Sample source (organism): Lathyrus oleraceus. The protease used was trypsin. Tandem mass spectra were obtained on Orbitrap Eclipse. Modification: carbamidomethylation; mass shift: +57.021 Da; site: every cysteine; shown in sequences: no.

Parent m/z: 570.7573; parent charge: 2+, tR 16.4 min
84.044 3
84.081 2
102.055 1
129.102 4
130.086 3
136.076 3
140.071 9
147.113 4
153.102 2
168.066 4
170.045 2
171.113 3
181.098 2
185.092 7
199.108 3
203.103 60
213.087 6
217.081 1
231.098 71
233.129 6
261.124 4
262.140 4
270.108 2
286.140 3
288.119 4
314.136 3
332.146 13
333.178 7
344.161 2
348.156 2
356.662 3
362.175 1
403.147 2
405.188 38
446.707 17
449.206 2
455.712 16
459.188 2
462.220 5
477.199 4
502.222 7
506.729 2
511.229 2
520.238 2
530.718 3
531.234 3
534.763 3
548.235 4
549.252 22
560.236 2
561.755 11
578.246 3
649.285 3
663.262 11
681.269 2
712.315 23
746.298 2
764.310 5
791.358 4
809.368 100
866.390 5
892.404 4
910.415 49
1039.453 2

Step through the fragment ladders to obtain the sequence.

The precursor, m/z 570.7573 with charge state 2+, has neutral mass 1139.500 Da.

From the C-terminus, the y series, with water plus one proton (19.018) as its origin:
y1 147.113: +128.095 = K
y2 262.140: +115.027 = D
y3 333.178: +71.038 = A
y4 462.220: +129.042 = E
y5 549.252: +87.032 = S
y6 712.315: +163.063 = Y
y7 809.368: +97.053 = P
y8 910.415: +101.047 = T
y9 1039.453: +129.038 = E
Step from the last y ion to MH+: 101.05 = T

Reading the b ions from the N-terminus, with a proton (1.007) as the start:
b2 231.098: +230.091 = possibly E + T, or M + V
b3 332.146: +101.048 = T

Result: TETPYSEADK, 1139.498 Da (calculated).

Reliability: firm
Annotated peaks: {"84.044": "Imm-E-H2O", "84.081": "Imm-K-NH3", "102.055": "Imm-E", "129.102": "y1-H2O", "130.086": "y1-NH3", "136.076": "Imm-Y", "147.113": "y1", "171.113": "int TP-CO", "181.098": "int TP-H2O", "199.108": "int TP", "203.103": "a2", "213.087": "b2-H2O", "217.081": "int SE", "231.098": "b2", "233.129": "int PY-CO", "261.124": "int PY", "262.140": "y2", "270.108": "int SEA-H2O", "288.119": "int SEA", "314.136": "b3-H2O", "332.146": "b3", "333.178": "y3", "348.156": "int PYS", "356.662": "y6^2", "403.147": "int SEAD", "405.188": "y7^2", "446.707": "y8-H2O^2", "449.206": "int TPYS", "455.712": "y8^2", "462.220": "y4", "477.199": "int PYSE", "511.229": "y9-H2O^2", "520.238": "y9^2", "548.235": "int PYSEA", "549.252": "y5", "561.755": "parent-H2O^2", "663.262": "int PYSEAD", "712.315": "y6", "791.358": "y7-H2O", "809.368": "y7", "892.404": "y8-H2O", "910.415": "y8", "1039.453": "y9"}